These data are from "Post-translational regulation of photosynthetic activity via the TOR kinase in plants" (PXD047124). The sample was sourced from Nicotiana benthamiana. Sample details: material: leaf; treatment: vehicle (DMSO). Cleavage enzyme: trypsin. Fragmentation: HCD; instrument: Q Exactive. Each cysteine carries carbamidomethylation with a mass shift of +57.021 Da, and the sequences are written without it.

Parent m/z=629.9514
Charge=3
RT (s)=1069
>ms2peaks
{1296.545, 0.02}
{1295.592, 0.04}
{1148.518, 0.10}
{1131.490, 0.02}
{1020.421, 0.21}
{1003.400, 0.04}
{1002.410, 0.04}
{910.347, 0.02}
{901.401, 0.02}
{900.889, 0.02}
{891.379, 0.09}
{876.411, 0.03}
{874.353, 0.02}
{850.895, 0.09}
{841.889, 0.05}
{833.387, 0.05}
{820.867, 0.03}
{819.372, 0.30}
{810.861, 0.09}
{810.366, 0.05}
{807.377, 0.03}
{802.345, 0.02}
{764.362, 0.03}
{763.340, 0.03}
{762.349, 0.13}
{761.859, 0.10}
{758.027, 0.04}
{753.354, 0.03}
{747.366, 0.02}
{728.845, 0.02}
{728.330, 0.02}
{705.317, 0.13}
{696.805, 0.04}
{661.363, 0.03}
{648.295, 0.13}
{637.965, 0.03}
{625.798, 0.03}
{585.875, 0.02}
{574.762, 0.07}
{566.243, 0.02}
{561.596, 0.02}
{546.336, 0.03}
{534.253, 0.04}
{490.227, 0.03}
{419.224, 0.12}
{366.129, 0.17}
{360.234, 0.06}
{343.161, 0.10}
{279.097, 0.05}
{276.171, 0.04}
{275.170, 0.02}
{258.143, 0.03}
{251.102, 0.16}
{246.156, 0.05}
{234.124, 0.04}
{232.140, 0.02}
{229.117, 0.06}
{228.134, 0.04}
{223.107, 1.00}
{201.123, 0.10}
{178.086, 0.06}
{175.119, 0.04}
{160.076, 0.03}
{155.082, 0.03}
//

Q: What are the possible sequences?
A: SYDLNFKEENNDGSQK
How sure: confident, 99%

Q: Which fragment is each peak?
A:
m/z 201.123: internal DL-CO
m/z 223.107: a2
m/z 228.134: internal LN
m/z 229.117: internal DL
m/z 251.102: b2
m/z 258.143: y2-NH3
m/z 275.170: y2
m/z 276.171: internal FK
m/z 279.097: internal YD
m/z 343.161: internal DLN
m/z 366.129: b3
m/z 419.224: y4
m/z 490.227: b8-H2O^2
m/z 534.253: y5
m/z 566.243: y10-NH3^2
m/z 574.762: y10^2
m/z 648.295: y6
m/z 696.805: y12-NH3^2
m/z 705.317: y12^2
m/z 761.859: y13^2
m/z 810.366: y14-H2O^2
m/z 810.861: y14-NH3^2
m/z 819.372: y14^2
m/z 874.353: y8-NH3
m/z 891.379: y8
m/z 1002.410: y9-H2O
m/z 1003.400: y9-NH3
m/z 1020.421: y9
m/z 1131.490: y10-NH3
m/z 1148.518: y10
m/z 1295.592: y11

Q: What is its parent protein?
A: phosphopyruvate hydratase (LOC104215959, A0A1U7VQN7, Nicotiana sylvestris), residues 262 to 277; number of other genes with the same peptide: 1.

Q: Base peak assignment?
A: You are looking at a2 at m/z 223.107, which corresponds to the first 2 residues (SY), charge 1+, minus CO.

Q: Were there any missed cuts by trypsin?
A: Number missed: 1, directly after K7.